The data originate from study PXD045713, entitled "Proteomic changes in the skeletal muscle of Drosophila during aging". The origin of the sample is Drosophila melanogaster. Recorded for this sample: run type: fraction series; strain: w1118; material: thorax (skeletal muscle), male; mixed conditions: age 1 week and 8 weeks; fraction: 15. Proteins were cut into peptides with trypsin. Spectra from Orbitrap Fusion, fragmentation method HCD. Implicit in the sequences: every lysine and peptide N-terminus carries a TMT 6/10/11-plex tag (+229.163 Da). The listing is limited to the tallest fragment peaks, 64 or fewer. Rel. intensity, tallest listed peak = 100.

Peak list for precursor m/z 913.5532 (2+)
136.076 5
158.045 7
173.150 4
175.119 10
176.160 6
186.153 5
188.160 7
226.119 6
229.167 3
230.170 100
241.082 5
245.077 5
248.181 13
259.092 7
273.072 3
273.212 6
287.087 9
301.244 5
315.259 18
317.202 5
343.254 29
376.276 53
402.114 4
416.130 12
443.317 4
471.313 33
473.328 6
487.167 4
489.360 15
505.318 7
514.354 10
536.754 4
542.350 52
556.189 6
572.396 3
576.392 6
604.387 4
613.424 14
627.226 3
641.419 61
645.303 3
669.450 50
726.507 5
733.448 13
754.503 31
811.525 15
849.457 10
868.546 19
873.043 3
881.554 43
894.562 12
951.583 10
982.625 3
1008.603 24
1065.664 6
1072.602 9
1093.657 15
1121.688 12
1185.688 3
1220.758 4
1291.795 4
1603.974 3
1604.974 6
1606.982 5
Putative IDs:
* LQAVIGGPQPM[+15.9949]IK [0.99]
Chemical formula: C77[13C]8H146N18[15N]2O21S | Calculated mass: 1825.0901 Da | Matched intensity: 77% | Bonds covered: 10 of 12 | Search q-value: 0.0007 | From protein: Stretchin-Mlck, isoform R (Strn-Mlck, A1ZA73) | Order taken from the database: P8-Q9, P10-M11
Fragment ions: 226.119 int. PQ | 230.170 whole tag | 315.259 a1 | 343.254 b1 | 376.276 y1 | 443.317 a2 | 471.313 b2 | 489.360 y2 | 514.354 a3 | 542.350 b3 | 572.396 y3-CH4SO | 613.424 a4 | 641.419 b4 | 669.450 y4-CH4SO | 726.507 a5 | 733.448 y4 | 754.503 b5 | 811.525 b6 | 868.546 b7 | 881.554 precursor-CH4SO²⁺ | 894.562 y6-CH4SO | 951.583 y7-CH4SO | 1008.603 y8-CH4SO | 1065.664 a9 | 1072.602 y8 | 1093.657 b9 | 1121.688 y9-CH4SO | 1185.688 y9 | 1220.758 y10-CH4SO | 1291.795 y11-CH4SO